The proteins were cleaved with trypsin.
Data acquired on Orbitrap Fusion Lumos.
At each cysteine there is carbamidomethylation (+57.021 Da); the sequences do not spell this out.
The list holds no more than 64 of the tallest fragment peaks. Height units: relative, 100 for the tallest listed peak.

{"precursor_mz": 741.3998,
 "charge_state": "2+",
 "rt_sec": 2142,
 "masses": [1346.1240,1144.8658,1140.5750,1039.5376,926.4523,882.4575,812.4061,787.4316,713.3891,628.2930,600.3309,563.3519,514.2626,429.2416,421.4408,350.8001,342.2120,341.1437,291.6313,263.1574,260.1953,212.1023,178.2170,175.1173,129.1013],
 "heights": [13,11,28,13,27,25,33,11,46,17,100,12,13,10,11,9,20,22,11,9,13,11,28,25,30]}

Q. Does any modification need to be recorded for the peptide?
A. No.

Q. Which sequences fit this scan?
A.
1. KNVTLNPDPNEIK (99%)

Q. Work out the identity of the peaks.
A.
600.3309	y5
812.4061	y7
129.1013	y1-H2O
1140.5750	y10
926.4523	y8
882.4575	b8
341.1437	internal PNE
342.2120	b3
260.1953	y2
1039.5376	y9
212.1023	internal NP

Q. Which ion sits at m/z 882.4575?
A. m/z 882.4575: b8, the first 8 residues (KNVTLNPD), charge 1+.

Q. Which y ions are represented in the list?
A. y2, y5, y7, y8, y9 and y10.